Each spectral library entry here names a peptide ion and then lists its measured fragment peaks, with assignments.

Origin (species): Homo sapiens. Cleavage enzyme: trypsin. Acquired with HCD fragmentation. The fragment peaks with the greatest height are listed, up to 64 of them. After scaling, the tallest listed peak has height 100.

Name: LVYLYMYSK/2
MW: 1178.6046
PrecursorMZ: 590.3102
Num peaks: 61
101.071 4
102.054 8
110.071 11
120.042 3
120.081 22
127.983 3
129.066 6
129.102 26 y1-H2O
130.086 10 y1-NH3
136.076 67 immonium Y
141.103 4
145.790 3
147.113 18 y1
159.076 3
159.091 6
169.098 4
173.128 6
175.119 6
185.165 100 a2
187.109 5
187.493 3
189.462 3
199.108 3
199.181 5
201.123 7
207.461 4
211.144 4
213.160 41 b2
231.847 3
234.145 15 y2
235.108 4
249.160 21 int(YL-CO)
258.857 3
267.116 6 int(YM-CO)
277.155 19 int(YL)
277.222 4
278.632 4
295.114 8 int(YM)
315.788 3
321.142 4
322.494 3
370.787 4
376.226 8 b3
397.209 29 y3
424.712 4
440.220 21 int(YLY)
458.173 6 int(YMY)
526.264 4
528.250 20 y4
558.048 4
571.261 6 int(YLYM)
599.323 3
638.285 4
691.312 41 y5
692.327 7
698.372 3
804.403 25 y6
847.503 4
910.545 5
967.463 68 y7
1066.552 11
Confidence: 99%

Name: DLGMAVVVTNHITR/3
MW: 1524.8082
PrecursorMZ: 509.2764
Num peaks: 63
113.071 4
136.076 2
138.091 3
141.102 4
143.118 6 int(LG-CO)
156.102 3
161.074 4 int(GM-CO)
171.113 5 int(LG)
171.149 6 int(VV-CO)
175.090 1 int(MA-CO)
175.119 4 y1
183.113 8
184.097 2
187.144 2
189.069 8 int(GM)
199.144 5 int(VV)
201.124 100 a2
203.085 2 int(MA)
215.085 3
225.160 2
229.118 22 b2
260.107 19 int(GMA)
270.181 6 int(AVV)
276.167 6 y2
286.140 24 b3
302.154 3 int(LGM)
314.154 3
327.203 2
330.150 1
331.180 8
341.183 3
359.175 13 int(GMAV)
369.250 1 int(AVVV)
371.203 3 y6²⁺
382.245 2
389.251 5 y3
412.222 1 y7-NH3²⁺
413.222 3
417.180 2 b4
420.738 7 y7²⁺
430.249 3
458.244 7
461.763 2 y8-NH3²⁺
470.272 13 y8²⁺
488.217 2 b5
512.291 1
519.807 8 y9²⁺
526.310 7 y4
530.330 1
555.326 13 y10²⁺
557.312 1
620.846 2 y11²⁺
640.353 10 y5
640.845 1 y12-NH3²⁺
649.357 15 y12²⁺
724.379 1 y6-NH3
741.401 28 y6
823.446 1 y7-NH3
840.469 30 y7
922.515 1 y8-NH3
939.538 24 y8
1038.608 3 y9
1109.648 2 y10
Confidence: 99%